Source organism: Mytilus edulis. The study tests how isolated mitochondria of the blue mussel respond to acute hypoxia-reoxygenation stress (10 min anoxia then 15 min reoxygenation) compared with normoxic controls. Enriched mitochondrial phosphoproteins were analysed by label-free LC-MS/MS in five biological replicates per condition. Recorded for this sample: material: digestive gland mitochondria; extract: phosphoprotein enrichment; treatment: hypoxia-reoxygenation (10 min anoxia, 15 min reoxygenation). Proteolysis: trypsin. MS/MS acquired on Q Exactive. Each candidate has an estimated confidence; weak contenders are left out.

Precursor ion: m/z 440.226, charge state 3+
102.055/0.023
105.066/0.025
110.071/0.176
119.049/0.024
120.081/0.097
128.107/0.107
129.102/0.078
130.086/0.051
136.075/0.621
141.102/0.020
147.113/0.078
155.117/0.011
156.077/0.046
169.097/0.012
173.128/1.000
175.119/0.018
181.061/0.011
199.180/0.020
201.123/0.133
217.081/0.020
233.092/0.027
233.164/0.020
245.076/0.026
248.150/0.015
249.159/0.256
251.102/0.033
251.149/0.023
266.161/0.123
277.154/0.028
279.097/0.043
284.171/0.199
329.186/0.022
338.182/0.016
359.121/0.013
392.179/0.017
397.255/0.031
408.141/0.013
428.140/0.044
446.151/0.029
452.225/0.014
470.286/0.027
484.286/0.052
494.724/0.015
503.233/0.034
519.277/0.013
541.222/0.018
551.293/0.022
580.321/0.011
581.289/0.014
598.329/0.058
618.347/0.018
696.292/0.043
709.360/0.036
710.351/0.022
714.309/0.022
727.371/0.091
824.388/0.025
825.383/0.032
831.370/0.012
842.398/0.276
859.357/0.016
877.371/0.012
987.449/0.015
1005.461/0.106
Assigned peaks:
y1+	147.113
y2+	284.171
y3+	397.255
y4+	484.286
y5+	598.329
y6+	727.371
y7+	842.398
y8+	1005.461
y8++	503.233
b2+	201.123
y1-H2O+	129.102
y1-NH3+	130.086
y2-H2O+	266.161
y5-H2O+	580.321
y6-H2O+	709.360
y6-NH3+	710.351
y7-H2O+	824.388
y8-H2O+	987.449
y8-NH3++	494.724
a2+	173.128
int. DE-CO	217.081
int. DE	245.076
int. LY-CO	249.159
int. YD-CO	251.102
int. IH	251.149
int. LY	277.154
int. YD	279.097
int. SIH	338.182
int. DEN	359.121
int. LYD	392.179
int. YDE	408.141
int. DENS	446.151
int. NSIH	452.225
imm E	102.055
imm H	110.071
imm Y	136.075
Candidate peptides: {"SILYDENSIHK": "99%"}
Formula: C58H91N15O20 | Theoretical neutral mass: 1317.6565 Da | Explained intensity: 83% | Cleavages seen: 9 of 10 | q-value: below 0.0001 | From protein: Proteasome subunit alpha type (MEDL_62465, A0A8S3UYV2) | Position in protein: 53-63 | Species: Mytilus edulis | Observed mass: 1317.656 Da | Residues the ladder does not order: S1-I2